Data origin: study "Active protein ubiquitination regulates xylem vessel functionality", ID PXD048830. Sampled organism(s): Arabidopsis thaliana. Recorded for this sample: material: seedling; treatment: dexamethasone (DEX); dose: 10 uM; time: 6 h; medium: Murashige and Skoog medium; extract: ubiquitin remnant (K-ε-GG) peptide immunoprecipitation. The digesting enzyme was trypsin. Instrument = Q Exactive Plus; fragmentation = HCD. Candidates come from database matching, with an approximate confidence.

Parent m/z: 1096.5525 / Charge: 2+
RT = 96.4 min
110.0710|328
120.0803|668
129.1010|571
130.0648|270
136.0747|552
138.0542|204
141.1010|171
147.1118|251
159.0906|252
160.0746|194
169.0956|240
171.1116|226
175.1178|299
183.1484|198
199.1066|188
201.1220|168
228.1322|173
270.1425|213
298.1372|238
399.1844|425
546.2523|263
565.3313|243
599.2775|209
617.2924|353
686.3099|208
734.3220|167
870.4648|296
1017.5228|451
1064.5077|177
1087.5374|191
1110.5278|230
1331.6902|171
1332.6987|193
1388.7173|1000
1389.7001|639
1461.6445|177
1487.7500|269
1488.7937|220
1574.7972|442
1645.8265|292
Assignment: TPAEFASVGSNIFGTFGTFLK via the M+1 peak
ID confidence: 0.90
PTMs: none; Chemical formula: C103H151N23O30; Share of listed intensity explained: 58%; Protein match: Glutathione S-transferase DHAR1, mitochondrial (DHAR1, Q9FWR4); Neutral mass: 2191.090 Da (M+1 peak); Order taken from the database: T1-P2, S7-V8, S10-F13, G14-F16, G17-L20
Fragment assignments:
110.0710|328 [none]
120.0803|668 [F immonium]
129.1010|571 [y1-H2O]
130.0648|270 [none]
136.0747|552 [none]
138.0542|204 [none]
141.1010|171 [PA-CO internal]
147.1118|251 [y1]
159.0906|252 [none]
160.0746|194 [none]
169.0956|240 [PA internal]
171.1116|226 [a2]
175.1178|299 [none]
183.1484|198 [none]
199.1066|188 [b2]
201.1220|168 [none]
228.1322|173 [NI internal]
270.1425|213 [b3]
298.1372|238 [PAE internal]
399.1844|425 [b4]
546.2523|263 [b5]
565.3313|243 [y5]
599.2775|209 [b6-H2O]
617.2924|353 [b6]
686.3099|208 [b7-H2O]
734.3220|167 [none]
870.4648|296 [y8]
1017.5228|451 [none]
1064.5077|177 [none]
1087.5374|191 [prec-NH3 2+]
1110.5278|230 [none]
1331.6902|171 [y12]
1332.6987|193 [y12 isotope]
1388.7173|1000 [y13]
1389.7001|639 [none]
1461.6445|177 [none]
1487.7500|269 [none]
1488.7937|220 [none]
1574.7972|442 [y15]
1645.8265|292 [none]